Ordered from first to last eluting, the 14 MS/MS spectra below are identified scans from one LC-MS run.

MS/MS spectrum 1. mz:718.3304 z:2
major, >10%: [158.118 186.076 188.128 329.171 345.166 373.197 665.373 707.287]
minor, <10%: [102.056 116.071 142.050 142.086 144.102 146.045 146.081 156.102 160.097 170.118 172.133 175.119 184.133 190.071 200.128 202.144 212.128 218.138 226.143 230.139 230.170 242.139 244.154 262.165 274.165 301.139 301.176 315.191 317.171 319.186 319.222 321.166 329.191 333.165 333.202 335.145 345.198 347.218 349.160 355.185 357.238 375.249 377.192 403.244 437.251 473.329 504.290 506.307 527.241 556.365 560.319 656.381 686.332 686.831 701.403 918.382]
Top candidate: [TMT6plex]-DC[Carbamidomethyl]SDPNPM[Oxidation]VR (prob. 90%)
Matched intensity: 8% | Bond coverage: 4 of 9 | Order not shown by the fragments: C2-D4, P5-N6, P7-V9
Fragment assignments: {"665.37": "y6-CH4SO", "707.29": "b4", "230.17": "cleaved tag", "175.12": "y1", "345.20": "b1", "686.83": "precursor-CH4SO²⁺ 13C", "918.38": "b6", "686.33": "precursor-CH4SO²⁺"}

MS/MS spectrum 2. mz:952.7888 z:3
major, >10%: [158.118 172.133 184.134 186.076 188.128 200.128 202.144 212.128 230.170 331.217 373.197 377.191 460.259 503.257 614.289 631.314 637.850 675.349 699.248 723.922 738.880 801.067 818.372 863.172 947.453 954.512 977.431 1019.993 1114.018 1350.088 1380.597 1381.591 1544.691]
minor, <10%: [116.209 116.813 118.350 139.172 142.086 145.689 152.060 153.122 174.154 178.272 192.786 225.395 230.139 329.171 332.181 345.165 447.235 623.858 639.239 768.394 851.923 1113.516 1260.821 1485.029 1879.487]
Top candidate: [TMT6plex]-TENEDK[TMT6plex]VSDSASASSGSDQGPSSR (prob. 90%)
Matched intensity: 41% | Bond coverage: 8 of 23 | Order not shown by the fragments: N3-D5, K6-V7, S8-D9, S10-S14, S15-D18, G20-R24
Fragment assignments: {"738.88": "b9²⁺", "230.17": "cleaved tag", "631.31": "y6", "818.37": "b5", "614.29": "y6-NH3", "460.26": "b2", "1381.59": "y15 13C", "1380.60": "y15", "977.43": "y10", "1019.99": "y19²⁺", "1114.02": "b18²⁺ 13C", "637.85": "b7²⁺", "503.26": "y5", "331.22": "b1", "1113.52": "b18²⁺"}

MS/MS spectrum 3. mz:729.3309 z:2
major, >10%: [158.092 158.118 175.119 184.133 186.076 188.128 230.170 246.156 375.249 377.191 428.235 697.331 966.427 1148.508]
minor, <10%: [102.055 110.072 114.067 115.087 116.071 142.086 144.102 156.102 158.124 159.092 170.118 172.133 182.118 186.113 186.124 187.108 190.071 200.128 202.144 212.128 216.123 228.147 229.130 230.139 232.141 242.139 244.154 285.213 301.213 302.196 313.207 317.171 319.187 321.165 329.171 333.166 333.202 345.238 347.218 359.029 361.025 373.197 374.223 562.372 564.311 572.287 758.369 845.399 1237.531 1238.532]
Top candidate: [TMT6plex]-M[Oxidation]DSGWSSTDAR (prob. 90%)
Matched intensity: 41% | Bond coverage: 3 of 10 | Order not shown by the fragments: M1-D2, S3-D9
Fragment assignments: {"246.16": "y2", "697.33": "precursor-CH4SO²⁺", "230.17": "cleaved tag", "175.12": "y1", "428.24": "b2-CH4SO", "1148.51": "b9-CH4SO", "966.43": "y9", "158.09": "y1-NH3", "229.13": "y2-NH3", "572.29": "b4-CH4SO", "758.37": "b5-CH4SO", "159.09": "immonium W", "845.40": "b6-CH4SO", "228.15": "y2-H2O"}

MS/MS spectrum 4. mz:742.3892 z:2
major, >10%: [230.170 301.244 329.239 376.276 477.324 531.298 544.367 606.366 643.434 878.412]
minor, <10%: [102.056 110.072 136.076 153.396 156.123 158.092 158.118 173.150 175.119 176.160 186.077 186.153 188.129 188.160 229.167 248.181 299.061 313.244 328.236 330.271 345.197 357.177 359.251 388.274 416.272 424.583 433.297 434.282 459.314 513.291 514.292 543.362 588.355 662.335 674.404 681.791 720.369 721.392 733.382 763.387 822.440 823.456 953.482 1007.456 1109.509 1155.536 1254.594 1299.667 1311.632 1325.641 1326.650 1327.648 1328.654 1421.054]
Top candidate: [TMT6plex]-VSDMTDETK[TMT6plex] (prob. 99%)
Matched intensity: 68% | Bond coverage: 8 of 8 | Order not shown by the fragments: none
Fragment assignments: {"230.17": "cleaved tag", "531.30": "b3", "376.28": "y1", "606.37": "y3", "301.24": "a1", "878.41": "b6", "329.24": "b1", "477.32": "y2", "953.48": "y6", "1155.54": "y8", "662.34": "b4", "822.44": "y5", "416.27": "b2", "763.39": "b5", "721.39": "y4", "1007.46": "b7", "388.27": "a2", "733.38": "precursor-H2O²⁺", "459.31": "y2-H2O", "588.36": "y3-H2O", "102.06": "immonium E", "359.25": "y1-NH3", "513.29": "b3-H2O"}

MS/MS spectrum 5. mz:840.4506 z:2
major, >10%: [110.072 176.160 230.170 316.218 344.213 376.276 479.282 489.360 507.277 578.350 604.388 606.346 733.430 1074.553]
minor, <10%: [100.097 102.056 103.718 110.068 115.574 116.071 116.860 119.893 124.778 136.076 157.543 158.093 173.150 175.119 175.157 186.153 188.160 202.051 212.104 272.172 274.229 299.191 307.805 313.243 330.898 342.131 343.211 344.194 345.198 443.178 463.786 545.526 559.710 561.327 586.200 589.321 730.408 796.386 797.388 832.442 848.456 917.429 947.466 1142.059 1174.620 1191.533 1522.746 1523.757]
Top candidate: [TMT6plex]-NYVPEDEDLK[TMT6plex] (prob. 99%)
Matched intensity: 81% | Bond coverage: 8 of 9 | Order not shown by the fragments: P4-E5
Fragment assignments: {"230.17": "cleaved tag", "507.28": "b2", "344.21": "b1", "489.36": "y2", "479.28": "a2", "606.35": "b3", "376.28": "y1", "1074.55": "y7", "578.35": "a3", "316.22": "a1", "733.43": "y4", "604.39": "y3", "947.47": "b6", "848.46": "y5", "586.20": "PEDED internal", "136.08": "immonium Y", "832.44": "b5", "589.32": "b3-NH3", "1191.53": "b8", "342.13": "PED internal", "102.06": "immonium E"}

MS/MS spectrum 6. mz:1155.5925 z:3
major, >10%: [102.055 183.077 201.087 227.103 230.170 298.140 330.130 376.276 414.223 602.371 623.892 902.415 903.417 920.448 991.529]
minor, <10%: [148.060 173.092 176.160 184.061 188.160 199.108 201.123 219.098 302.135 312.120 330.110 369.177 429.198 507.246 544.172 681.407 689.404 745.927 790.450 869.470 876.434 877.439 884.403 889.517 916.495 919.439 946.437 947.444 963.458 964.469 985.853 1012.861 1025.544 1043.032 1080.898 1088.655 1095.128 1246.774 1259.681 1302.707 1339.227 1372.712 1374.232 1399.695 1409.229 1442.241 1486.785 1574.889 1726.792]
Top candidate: [Acetyl]-SAEVPEAASAEEQK[TMT6plex]EM[Oxidation]EDK[TMT6plex]VTSPEK[TMT6plex] (prob. 99%)
Matched intensity: 68% | Bond coverage: 12 of 24 | Order not shown by the fragments: S1-A2, P5-S9, A10-M16, P23-E24
Fragment assignments: {"201.09": "b2", "183.08": "b2-H2O", "330.13": "b3", "230.17": "cleaved tag", "602.37": "y3", "623.89": "y7²⁺", "298.14": "PEA internal", "376.28": "y1", "227.10": "PE internal", "102.06": "a1", "689.40": "y4", "884.40": "b9", "790.45": "y5", "199.11": "PE-CO internal", "429.20": "b4", "312.12": "b3-H2O", "302.14": "a3", "369.18": "PEAA internal", "1246.77": "y7", "173.09": "a2", "889.52": "y6", "201.12": "VT internal", "745.93": "y9²⁺", "681.41": "y8²⁺"}

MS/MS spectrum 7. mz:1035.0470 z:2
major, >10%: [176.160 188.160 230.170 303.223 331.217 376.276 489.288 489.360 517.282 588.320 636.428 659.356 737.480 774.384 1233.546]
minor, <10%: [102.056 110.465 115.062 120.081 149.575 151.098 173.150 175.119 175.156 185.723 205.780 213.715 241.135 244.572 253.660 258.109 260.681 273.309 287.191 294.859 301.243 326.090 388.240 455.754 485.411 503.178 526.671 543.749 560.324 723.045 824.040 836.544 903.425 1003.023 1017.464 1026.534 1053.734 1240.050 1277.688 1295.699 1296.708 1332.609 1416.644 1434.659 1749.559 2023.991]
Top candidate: [TMT6plex]-TGEAADENSEVTFIK[TMT6plex] (prob. 99%)
Matched intensity: 79% | Bond coverage: 13 of 14 | Order not shown by the fragments: S9-E10
Fragment assignments: {"230.17": "cleaved tag", "376.28": "y1", "517.28": "b3", "774.38": "b6", "489.36": "y2", "588.32": "b4", "737.48": "y4", "659.36": "b5", "489.29": "a3", "636.43": "y3", "331.22": "b1", "1233.55": "b10", "303.22": "a1", "388.24": "b2", "903.43": "b7", "560.32": "a4", "120.08": "immonium F", "1017.46": "b8", "1296.71": "y9 13C", "1026.53": "precursor-NH3²⁺", "1416.64": "b12-NH3", "1332.61": "b11", "258.11": "GEA internal", "1295.70": "y9", "1277.69": "y9-H2O", "102.06": "immonium E", "836.54": "y5"}

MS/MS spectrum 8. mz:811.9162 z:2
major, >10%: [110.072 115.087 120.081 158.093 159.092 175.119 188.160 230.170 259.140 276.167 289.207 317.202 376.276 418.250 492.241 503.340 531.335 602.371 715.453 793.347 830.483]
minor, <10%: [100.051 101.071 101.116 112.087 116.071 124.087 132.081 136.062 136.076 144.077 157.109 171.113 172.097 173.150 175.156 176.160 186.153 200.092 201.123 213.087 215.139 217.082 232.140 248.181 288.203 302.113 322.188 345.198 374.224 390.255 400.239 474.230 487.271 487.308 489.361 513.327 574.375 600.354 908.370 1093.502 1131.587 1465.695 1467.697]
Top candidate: [TMT6plex]-STLAIDWDSETR (prob. 99%)
Matched intensity: 75% | Bond coverage: 9 of 11 | Order not shown by the fragments: W7-D8, S9-E10
Fragment assignments: {"230.17": "cleaved tag", "276.17": "y2", "492.24": "y4", "602.37": "b4", "830.48": "b6", "175.12": "y1", "531.34": "b3", "793.35": "y6", "418.25": "b2", "317.20": "b1", "715.45": "b5", "503.34": "a3", "158.09": "y1-NH3", "159.09": "immonium W", "259.14": "y2-NH3", "289.21": "a1", "112.09": "immonium R-NH3", "390.26": "a2", "1131.59": "b8", "400.24": "b2-H2O", "217.08": "SE internal", "574.38": "a4", "908.37": "y7", "474.23": "y4-H2O", "215.14": "TL internal", "157.11": "y1-H2O", "513.33": "b3-H2O", "302.11": "DW internal"}

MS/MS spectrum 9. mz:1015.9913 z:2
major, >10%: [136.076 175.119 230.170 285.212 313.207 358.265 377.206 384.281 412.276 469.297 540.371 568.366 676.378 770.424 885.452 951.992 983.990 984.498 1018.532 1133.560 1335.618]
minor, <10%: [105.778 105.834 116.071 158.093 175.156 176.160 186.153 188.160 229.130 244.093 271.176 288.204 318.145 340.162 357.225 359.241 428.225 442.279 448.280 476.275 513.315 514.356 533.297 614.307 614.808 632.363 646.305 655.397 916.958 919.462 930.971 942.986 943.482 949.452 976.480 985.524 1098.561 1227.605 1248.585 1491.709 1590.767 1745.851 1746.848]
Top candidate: [TMT6plex]-M[Oxidation]VGVSDDVNEYAM[Oxidation]ALR (prob. 90%)
Matched intensity: 57% | Bond coverage: 8 of 15 | Order not shown by the fragments: S5-D7, V8-M13
Fragment assignments: {"230.17": "cleaved tag", "469.30": "b3-CH4SO", "885.45": "b7-CH4SO", "175.12": "y1", "568.37": "b4-CH4SO", "1018.53": "y9-CH4SO", "412.28": "b2-CH4SO", "770.42": "b6-CH4SO", "377.21": "b1", "676.38": "y6-CH4SO", "984.50": "precursor-CH4SO²⁺ 13C", "1133.56": "y10-CH4SO", "1335.62": "y12-CH4SO", "983.99": "precursor-CH4SO²⁺", "136.08": "immonium Y", "1491.71": "y14-CH4SO", "158.09": "y1-NH3", "1227.61": "b10-CH4SO", "359.24": "y3", "271.18": "y2-NH3", "655.40": "b5-CH4SO", "632.36": "b4", "949.45": "b7", "442.28": "y4-CH4SO", "533.30": "b3", "513.32": "y5-CH4SO", "1098.56": "b9-CH4SO", "919.46": "y8-CH4SO", "288.20": "y2", "448.28": "a2", "476.28": "b2", "1248.59": "y11-CH4SO"}

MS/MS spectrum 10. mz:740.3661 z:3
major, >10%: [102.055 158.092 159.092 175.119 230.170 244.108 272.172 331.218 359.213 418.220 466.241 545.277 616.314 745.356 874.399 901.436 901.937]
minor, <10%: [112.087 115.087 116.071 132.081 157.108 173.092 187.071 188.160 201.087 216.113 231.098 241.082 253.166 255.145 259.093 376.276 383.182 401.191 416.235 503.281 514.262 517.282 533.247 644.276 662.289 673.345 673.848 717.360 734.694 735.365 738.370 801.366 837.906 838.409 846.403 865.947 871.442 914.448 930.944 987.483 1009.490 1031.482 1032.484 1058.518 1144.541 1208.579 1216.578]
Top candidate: [TMT6plex]-EGEAEELATELREDGWR (prob. 99%)
Matched intensity: 82% | Bond coverage: 13 of 16 | Order not shown by the fragments: T9-E10, L11-R12, G15-W16
Fragment assignments: {"418.22": "y3", "175.12": "y1", "874.40": "b6", "230.17": "cleaved tag", "745.36": "b5", "545.28": "b3", "901.94": "b14²⁺ 13C", "616.31": "b4", "466.24": "y7²⁺", "901.44": "b14²⁺", "102.06": "immonium E", "359.21": "b1", "158.09": "y1-NH3", "331.22": "a1", "159.09": "immonium W", "244.11": "GW internal", "987.48": "b7", "514.26": "LRED internal", "533.25": "y4", "112.09": "immonium R-NH3", "662.29": "y5", "673.85": "y11²⁺ 13C", "846.40": "a6", "673.35": "y11²⁺", "517.28": "a3", "201.09": "EA internal", "930.94": "y16²⁺", "717.36": "a5", "216.11": "GW-CO internal", "1058.52": "b8", "838.41": "y14²⁺ 13C", "241.08": "EE-H2O internal", "157.11": "y1-H2O", "416.24": "b2", "259.09": "EE internal", "187.07": "GE internal", "914.45": "y7-NH3", "734.69": "precursor-NH3³⁺", "644.28": "y5-H2O", "231.10": "TE internal", "1144.54": "y9-NH3", "173.09": "AT internal", "837.91": "y14²⁺", "401.19": "y3-NH3", "801.37": "y6-NH3"}

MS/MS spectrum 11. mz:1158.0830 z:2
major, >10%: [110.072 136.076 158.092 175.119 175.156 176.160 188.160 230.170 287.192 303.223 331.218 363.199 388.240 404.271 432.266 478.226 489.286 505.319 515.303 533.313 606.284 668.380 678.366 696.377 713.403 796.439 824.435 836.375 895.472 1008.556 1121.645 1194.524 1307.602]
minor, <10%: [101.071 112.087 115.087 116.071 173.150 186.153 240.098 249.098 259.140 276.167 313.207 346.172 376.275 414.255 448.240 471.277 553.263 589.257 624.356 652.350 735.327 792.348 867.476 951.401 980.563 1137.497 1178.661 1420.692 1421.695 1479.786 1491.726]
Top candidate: [TMT6plex]-TTTYQALLGSVDTEQDSTR (prob. 99%)
Matched intensity: 83% | Bond coverage: 17 of 18 | Order not shown by the fragments: S10-V11
Fragment assignments: {"363.20": "y3", "230.17": "cleaved tag", "836.38": "y7", "824.44": "b5", "895.47": "b6", "533.31": "b3", "175.12": "y1", "331.22": "b1", "1008.56": "b7", "432.27": "b2", "696.38": "b4", "606.28": "y5", "303.22": "a1", "1194.52": "y11", "515.30": "b3-H2O", "668.38": "a4", "1307.60": "y12", "505.32": "a3", "136.08": "immonium Y", "678.37": "b4-H2O", "1121.65": "b8", "158.09": "y1-NH3", "404.27": "a2", "796.44": "a5", "478.23": "y4", "1421.70": "y13 13C", "1420.69": "y13", "276.17": "y2", "1491.73": "y14", "951.40": "y8", "980.56": "a7", "1479.79": "b12", "1137.50": "y10", "259.14": "y2-NH3", "101.07": "immonium Q", "414.26": "b2-H2O", "589.26": "y5-NH3", "867.48": "a6", "1178.66": "b9", "112.09": "immonium R-NH3", "735.33": "y6", "346.17": "y3-NH3"}

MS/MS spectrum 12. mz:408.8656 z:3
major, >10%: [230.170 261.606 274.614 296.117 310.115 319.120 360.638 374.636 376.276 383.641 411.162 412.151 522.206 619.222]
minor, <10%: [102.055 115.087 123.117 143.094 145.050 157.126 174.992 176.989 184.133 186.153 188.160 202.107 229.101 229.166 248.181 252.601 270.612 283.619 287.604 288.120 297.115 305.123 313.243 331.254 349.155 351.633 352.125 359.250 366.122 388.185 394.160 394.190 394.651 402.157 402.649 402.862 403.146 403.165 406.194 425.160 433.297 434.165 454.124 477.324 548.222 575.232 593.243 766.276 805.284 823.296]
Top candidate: [Acetyl]-M[Oxidation]PNM[Oxidation]AETK[TMT6plex] (prob. 90%)
Matched intensity: 26% | Bond coverage: 3 of 7 | Order not shown by the fragments: M1-A5
Fragment assignments: {"230.17": "cleaved tag", "376.28": "y1", "619.22": "b5", "477.32": "y2", "102.06": "immonium E", "359.25": "y1-NH3", "402.86": "precursor-H2O³⁺"}

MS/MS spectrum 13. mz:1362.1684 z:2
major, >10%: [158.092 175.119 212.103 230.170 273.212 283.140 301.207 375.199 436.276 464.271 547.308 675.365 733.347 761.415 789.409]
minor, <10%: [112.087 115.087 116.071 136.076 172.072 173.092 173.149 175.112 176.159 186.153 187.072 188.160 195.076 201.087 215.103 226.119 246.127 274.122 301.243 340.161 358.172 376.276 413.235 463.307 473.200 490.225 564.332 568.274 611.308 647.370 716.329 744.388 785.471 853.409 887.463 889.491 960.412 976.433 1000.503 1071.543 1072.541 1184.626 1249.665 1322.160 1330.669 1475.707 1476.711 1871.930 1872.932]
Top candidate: [TMT6plex]-AYM[Oxidation]QNPNAIILC[Carbamidomethyl]IQDGSVDAER (prob. 90%)
Matched intensity: 84% | Bond coverage: 10 of 21 | Order not shown by the fragments: Q4-N5, P6-I9, I10-I13, Q14-D15, G16-V18, A20-E21
Fragment assignments: {"230.17": "cleaved tag", "733.35": "y7", "301.21": "b1", "375.20": "y3", "175.12": "y1", "464.27": "b2", "436.28": "a2", "273.21": "a1", "789.41": "b5-CH4SO", "547.31": "b3-CH4SO", "675.37": "b4-CH4SO", "212.10": "NP internal", "158.09": "y1-NH3", "283.14": "PNA internal", "853.41": "b5", "611.31": "b3", "136.08": "immonium Y", "1072.54": "b8-CH4SO 13C", "340.16": "QNP internal", "1000.50": "b7-CH4SO", "1184.63": "b9-CH4SO", "1071.54": "b8-CH4SO", "274.12": "LC[Carbamidomethyl] internal", "112.09": "immonium R-NH3", "473.20": "y4-NH3", "201.09": "AE internal", "187.07": "DA internal", "490.23": "y4", "358.17": "y3-NH3", "173.09": "AE-CO internal", "1475.71": "y13", "246.13": "LC[Carbamidomethyl]-CO internal", "976.43": "y9", "215.10": "VD internal"}

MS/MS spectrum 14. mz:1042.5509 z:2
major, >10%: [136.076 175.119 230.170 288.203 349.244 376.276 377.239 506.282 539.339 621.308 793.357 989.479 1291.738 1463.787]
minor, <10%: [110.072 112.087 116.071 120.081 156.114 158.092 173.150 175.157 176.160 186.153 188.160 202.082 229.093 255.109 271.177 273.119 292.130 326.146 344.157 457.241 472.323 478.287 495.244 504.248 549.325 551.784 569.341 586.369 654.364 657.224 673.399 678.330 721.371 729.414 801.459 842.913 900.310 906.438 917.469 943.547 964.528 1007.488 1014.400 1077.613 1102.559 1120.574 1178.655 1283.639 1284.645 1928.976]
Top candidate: [TMT6plex]-FEDGDLTLYQSNAILR (prob. 99%)
Matched intensity: 73% | Bond coverage: 14 of 15 | Order not shown by the fragments: A13-I14
Fragment assignments: {"230.17": "cleaved tag", "621.31": "b3", "793.36": "b5", "175.12": "y1", "377.24": "b1", "506.28": "b2", "349.24": "a1", "1463.79": "y13", "1291.74": "y11", "136.08": "immonium Y", "288.20": "y2", "989.48": "b7-H2O", "1007.49": "b7", "478.29": "a2", "906.44": "b6", "292.13": "YQ internal", "1120.57": "b8", "158.09": "y1-NH3", "964.53": "y8", "273.12": "SNA internal", "120.08": "immonium F", "271.18": "y2-NH3", "678.33": "b4", "1178.66": "y10", "202.08": "SN internal", "801.46": "y7", "472.32": "y4", "673.40": "y6", "1077.61": "y9", "255.11": "SNA-H2O internal", "112.09": "immonium R-NH3", "1102.56": "b8-H2O", "586.37": "y5", "1284.65": "b9 13C", "1283.64": "b9", "569.34": "y5-NH3"}

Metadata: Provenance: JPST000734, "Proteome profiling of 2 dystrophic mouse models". Sample from Mus musculus. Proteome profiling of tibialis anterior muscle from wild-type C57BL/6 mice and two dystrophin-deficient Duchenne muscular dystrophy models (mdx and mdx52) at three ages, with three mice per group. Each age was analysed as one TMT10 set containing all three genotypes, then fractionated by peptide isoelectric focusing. The sample: strain: C57BL/6 background; material: tibialis anterior muscle; health: mixed: healthy and Duchenne muscular dystrophy models; time: 80 weeks of age; multiplexed genotypes: wild type, mdx, mdx52 (3 mice each); fraction: IEF fraction 18. Proteolysis was carried out with trypsin. The measurements used Q Exactive as the mass spectrometer and HCD for fragmentation.